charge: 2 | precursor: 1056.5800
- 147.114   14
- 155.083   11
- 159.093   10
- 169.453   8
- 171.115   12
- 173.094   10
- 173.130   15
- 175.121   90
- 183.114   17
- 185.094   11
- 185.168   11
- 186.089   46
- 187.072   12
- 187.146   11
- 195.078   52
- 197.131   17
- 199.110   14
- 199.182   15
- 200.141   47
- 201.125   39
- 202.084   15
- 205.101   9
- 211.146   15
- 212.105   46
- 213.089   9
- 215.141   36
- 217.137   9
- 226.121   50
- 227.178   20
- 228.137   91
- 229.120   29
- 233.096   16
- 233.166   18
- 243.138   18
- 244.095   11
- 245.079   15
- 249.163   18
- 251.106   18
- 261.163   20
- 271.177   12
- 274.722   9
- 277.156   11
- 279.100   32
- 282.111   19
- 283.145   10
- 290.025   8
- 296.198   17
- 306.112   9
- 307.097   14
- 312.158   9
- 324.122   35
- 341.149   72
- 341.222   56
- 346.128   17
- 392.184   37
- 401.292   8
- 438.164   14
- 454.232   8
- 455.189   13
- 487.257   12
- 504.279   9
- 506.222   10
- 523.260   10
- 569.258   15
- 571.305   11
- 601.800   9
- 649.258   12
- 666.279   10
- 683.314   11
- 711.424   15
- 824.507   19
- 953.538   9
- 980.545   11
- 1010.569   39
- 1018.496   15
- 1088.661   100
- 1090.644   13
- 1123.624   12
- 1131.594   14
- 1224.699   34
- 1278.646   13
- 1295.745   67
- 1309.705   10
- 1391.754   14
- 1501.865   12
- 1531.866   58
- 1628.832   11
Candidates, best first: {"[+42.0106]-E[-18.0106]RVGDHVATIGELLYFIR": "99%"}
Modifications: acetylation on the N-terminus and cyclisation to pyroglutamate on E1
Share of listed intensity explained: 21%
Backbone bonds with an ion: 9 of 17
Measured neutral mass: 2111.145 Da
Residues the ladder does not order: E1-D5, H6-V7, L14-I17
Fragment annotation: 175.121: y1; 1295.745: y11; 1531.866: y13; 1010.569: y8; 392.184: b3-17; 1224.699: y10; 824.507: y6; 711.424: y5; 1123.624: y9; 271.177: y2-17; 571.305: b11-18(2+); 953.538: y7

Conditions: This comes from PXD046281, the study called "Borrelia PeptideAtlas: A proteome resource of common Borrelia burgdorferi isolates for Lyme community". The sample under study is from Borreliella burgdorferi. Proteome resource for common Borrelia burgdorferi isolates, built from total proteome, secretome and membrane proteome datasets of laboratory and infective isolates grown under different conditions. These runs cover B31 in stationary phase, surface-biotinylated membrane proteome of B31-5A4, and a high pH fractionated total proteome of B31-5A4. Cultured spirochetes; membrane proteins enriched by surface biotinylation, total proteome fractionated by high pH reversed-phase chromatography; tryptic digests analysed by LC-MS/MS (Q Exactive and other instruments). Conditions of this sample: strain: B31; time: stationary phase; method: Q Exactive.